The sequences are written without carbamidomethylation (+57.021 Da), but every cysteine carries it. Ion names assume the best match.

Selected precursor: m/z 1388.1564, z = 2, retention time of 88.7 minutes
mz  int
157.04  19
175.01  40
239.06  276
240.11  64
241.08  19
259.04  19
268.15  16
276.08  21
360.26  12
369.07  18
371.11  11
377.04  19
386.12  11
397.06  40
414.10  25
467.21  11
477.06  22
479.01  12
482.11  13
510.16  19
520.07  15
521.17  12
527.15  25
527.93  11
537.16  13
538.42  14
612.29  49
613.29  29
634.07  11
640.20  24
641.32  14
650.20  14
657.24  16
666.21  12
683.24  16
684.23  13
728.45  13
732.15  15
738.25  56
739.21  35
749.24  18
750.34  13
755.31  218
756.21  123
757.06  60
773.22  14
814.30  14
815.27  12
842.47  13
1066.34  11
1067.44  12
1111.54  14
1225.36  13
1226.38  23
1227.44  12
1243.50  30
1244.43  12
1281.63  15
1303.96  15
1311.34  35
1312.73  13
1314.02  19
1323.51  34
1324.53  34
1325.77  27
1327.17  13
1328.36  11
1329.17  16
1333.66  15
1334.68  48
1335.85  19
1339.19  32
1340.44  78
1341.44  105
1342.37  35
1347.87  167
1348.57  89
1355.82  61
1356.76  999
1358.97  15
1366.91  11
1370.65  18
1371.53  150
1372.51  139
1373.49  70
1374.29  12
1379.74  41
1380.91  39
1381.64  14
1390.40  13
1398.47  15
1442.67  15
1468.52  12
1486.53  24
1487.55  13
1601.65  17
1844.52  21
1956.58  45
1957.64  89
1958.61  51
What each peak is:
175.01 → y1 +R
276.08 → y2 +T
1371.53 → y12
1486.53 → y13 +N[Deamidated]
414.10 → b3 +RQE
527.15 → b4 +I
640.20 → b5 +I
755.31 → b6 +D
397.06 → b3-NH3
738.25 → b6-NH3
612.29 → a5
739.21 → b6-NH3 M+1
756.21 → b6 M+1
1372.51 → y12 M+1
1487.55 → y13 M+1
Assignment: RQEIIDSM[Oxidation]GENN[Deamidated]GFTSMVVLCTTR [possible, 60%]; or RQEIIDSM[Oxidation]GENNGFTSMVVLCTTR with an M+1 precursor [unlikely, 10%]

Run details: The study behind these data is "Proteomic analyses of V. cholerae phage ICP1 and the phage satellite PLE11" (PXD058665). Species in the dataset: Vibrio cholerae O1 biovar El Tor str. N16961 and Vibrio phage ICP1_2006_E. Virions purified by micellar extraction, centrifugation and gel filtration; pooled fractions run on SDS-PAGE, lanes cut and trypsin digested in gel; nanoLC C18 140-min gradient, Orbitrap Fusion Lumos data-dependent top-20 MS/MS; PEAKS search. Experimental condition: strain: ICP1_2006_Dha_E deltaCRISPR deltacas2-3; material: purified ICP1 virions; genotype: PLE-negative host; treatment: infection with ICP1_2006_Dha_E deltaCRISPR deltacas2-3 at MOI 2.5. Proteolysis: trypsin. Peptides were fragmented with HCD and the spectra were recorded on Orbitrap Fusion Lumos. Fragment masses are of low resolution, good to about 0.5 m/z.